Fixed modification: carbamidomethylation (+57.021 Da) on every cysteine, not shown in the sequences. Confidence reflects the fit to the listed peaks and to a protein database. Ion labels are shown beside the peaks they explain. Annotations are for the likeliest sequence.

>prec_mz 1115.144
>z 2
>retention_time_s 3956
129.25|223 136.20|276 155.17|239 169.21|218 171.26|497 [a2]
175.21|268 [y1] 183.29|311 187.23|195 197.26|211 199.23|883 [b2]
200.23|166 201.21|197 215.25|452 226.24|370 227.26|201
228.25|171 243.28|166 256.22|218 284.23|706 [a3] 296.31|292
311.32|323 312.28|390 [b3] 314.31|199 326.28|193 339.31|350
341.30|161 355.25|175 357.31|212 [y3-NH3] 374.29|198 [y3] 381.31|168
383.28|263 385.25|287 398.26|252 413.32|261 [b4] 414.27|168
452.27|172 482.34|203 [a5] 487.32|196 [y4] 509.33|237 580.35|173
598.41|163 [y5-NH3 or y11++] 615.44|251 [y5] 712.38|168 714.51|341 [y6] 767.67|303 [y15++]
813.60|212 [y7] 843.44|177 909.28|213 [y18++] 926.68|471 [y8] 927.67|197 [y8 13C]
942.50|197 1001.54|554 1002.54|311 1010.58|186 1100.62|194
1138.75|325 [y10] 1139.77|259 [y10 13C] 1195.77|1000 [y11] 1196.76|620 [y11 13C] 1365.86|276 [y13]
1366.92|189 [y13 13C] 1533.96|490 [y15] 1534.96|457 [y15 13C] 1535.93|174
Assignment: VVITPGEPAGIGPDLVVQLAQR
Match probability: 90%
Calculated monoisotopic mass: 2228.2529 Da
Intensity explained: 52%
Bonds covered: 14 of 21
Organism: Escherichia coli
Observed mass: 2228.273 Da
Order not shown by the fragments: P5-E7, P8-A9, G10-I11, P13-D14, A20-Q21

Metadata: Biological source: Escherichia coli. The sample: material: cell pellet; medium: Mueller-Hinton II broth; time: overnight culture. Protease for the digest: trypsin. MS2 spectra: HCD, acquired on Orbitrap Fusion Lumos. Low-resolution MS/MS; allow 0.5 m/z on fragment masses.